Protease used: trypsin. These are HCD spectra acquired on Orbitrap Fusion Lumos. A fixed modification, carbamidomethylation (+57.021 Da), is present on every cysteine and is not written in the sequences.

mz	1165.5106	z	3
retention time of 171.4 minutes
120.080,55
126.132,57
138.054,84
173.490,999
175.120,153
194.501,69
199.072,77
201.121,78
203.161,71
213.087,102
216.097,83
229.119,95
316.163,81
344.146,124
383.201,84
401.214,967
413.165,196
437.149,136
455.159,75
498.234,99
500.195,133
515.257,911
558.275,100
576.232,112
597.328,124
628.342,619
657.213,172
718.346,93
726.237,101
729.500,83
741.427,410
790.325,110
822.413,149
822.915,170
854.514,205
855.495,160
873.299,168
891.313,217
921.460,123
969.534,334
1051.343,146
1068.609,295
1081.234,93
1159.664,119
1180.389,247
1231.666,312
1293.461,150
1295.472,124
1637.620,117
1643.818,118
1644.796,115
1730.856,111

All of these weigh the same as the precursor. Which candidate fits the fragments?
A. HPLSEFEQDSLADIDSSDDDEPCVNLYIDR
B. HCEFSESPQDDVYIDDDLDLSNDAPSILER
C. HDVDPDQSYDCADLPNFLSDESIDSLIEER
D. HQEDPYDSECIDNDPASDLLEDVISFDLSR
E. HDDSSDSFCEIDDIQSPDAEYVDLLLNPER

Choice E (HDDSSDSFCEIDDIQSPDAEYVDLLLNPER). b and y ions with a match: 1 for A, 1 for B, 1 for C, 1 for D and 18 for E.

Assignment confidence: 99%
Peaks accounted for: 120.080 imm. F, 175.120 y1, 213.087 int PD, 216.097 int QS, 229.119 int ID, 344.146 int IDD, 383.201 y3-H2O, 401.214 y3, 413.165 int PDAE, 437.149 b4-H2O, 455.159 b4, 498.234 y4-NH3, 515.257 y4, 576.232 int PDAEY, 628.342 y5, 657.213 b6, 726.237 b7-H2O, 741.427 y6, 822.413 y14 2+, 822.915 y14 2+ M+1, 854.514 y7, 873.299 b8-H2O, 891.313 b8, 921.460 y16-NH3 2+, 969.534 y8, 1051.343 b9, 1068.609 y9, 1180.389 b10, 1231.666 y10, 1293.461 b11, 1643.818 y14, 1730.856 y15